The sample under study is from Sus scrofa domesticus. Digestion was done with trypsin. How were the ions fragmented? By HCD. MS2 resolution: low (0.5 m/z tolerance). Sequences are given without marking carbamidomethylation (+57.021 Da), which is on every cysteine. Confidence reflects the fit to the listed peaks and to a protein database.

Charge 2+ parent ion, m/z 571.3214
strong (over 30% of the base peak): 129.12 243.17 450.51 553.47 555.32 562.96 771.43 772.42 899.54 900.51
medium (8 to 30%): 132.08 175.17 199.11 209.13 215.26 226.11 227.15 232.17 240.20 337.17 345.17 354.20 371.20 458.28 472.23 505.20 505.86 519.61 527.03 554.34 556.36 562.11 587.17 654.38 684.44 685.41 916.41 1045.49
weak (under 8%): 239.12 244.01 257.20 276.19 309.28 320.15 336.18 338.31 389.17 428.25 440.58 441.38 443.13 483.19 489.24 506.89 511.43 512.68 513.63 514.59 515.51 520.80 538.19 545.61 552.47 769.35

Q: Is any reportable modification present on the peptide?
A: No, nothing to report.

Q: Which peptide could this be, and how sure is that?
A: NQKSEPLIGR, 0.99

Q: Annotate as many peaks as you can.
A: y1 (175.17), a2 or y2-NH3 (215.26), b2-NH3 (226.11), y2 (232.17), b2 (243.17), y3 (345.17), b3-NH3 (354.20), b3 (371.20), y8^2 (450.51), b4 or y4 (458.28), y5 (555.32), y5 M+1 (556.36), b5 (587.17), y6 (684.44), y6 M+1 (685.41), a7 (769.35), y7 (771.43), y7 M+1 (772.42), y8 (899.54)

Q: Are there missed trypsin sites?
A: No cut occurred after K3, so the count is 1.